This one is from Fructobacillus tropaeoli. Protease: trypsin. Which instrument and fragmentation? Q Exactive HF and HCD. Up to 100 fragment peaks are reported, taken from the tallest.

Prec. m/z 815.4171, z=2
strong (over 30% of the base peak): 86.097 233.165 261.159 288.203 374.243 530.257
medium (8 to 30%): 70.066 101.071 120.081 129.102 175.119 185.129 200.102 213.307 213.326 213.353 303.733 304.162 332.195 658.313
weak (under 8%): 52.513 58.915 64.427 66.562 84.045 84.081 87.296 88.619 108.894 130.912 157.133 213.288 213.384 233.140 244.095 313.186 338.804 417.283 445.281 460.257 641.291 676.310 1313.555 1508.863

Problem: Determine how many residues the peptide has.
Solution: 14 residues in total.

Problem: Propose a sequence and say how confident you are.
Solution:
- IFLAQGENVQPEER (prob. 99%)

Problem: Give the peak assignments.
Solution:
mz,ion
70.066,Imm-P
84.045,Imm-E-H2O
86.097,Imm-L/I
101.071,Imm-Q
120.081,Imm-F
157.133,LA-CO internal
175.119,y1
185.129,LA internal
200.102,AQ internal
233.165,a2
244.095,EN internal
261.159,b2
304.162,y2
313.186,LAQ internal
332.195,FLA internal
374.243,b3
417.283,a4
445.281,b4
460.257,FLAQ internal
530.257,y4
641.291,y5-NH3
658.313,y5

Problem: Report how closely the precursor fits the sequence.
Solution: The expected m/z is 815.4152, making the error +2.3 ppm.